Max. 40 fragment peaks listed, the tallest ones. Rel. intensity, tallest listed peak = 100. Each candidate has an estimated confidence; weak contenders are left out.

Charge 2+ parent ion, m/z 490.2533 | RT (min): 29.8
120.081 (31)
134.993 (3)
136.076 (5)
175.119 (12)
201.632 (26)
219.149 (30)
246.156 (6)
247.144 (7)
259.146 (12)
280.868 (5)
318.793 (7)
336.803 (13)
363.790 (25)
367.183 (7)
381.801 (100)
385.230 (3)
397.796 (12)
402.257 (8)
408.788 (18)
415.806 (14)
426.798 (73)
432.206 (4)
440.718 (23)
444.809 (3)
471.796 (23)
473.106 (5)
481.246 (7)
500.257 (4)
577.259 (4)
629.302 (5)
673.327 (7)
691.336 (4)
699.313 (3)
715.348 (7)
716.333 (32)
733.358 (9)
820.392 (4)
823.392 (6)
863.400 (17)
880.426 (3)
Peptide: VFSEDRAR
Probability correct: 0.99
Alternative assignments: none in contention
Modifications: none
Elemental formula: C41H66N14O14
Backbone bonds with an ion: 6 of 7
From protein: RAC-alpha serine/threonine-protein kinase (AKT1, P31749)
Residues: 244-251
Taxon: Homo sapiens
Explained peaks: y1+ = 175.119, y2+ = 246.156, y3+ = 402.257, y4++ = 259.146, y6+ = 733.358, y6++ = 367.183, y7+ = 880.426, y7++ = 440.718, b2+ = 247.144, y3-NH3+ = 385.230, y4-NH3+ = 500.257, y5-NH3+ = 629.302, y6-H2O+ = 715.348, y7-NH3+ = 863.400, y7-NH3++ = 432.206, b6-H2O+ = 716.333, a2+ = 219.149, prec-H2O++ = 481.246, imm(F) = 120.081

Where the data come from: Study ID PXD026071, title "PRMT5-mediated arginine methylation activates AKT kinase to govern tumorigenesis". Sample from Homo sapiens. The protein sample was treated with trypsin for digestion. MS instrument: Orbitrap Fusion Lumos | fragmentation: HCD.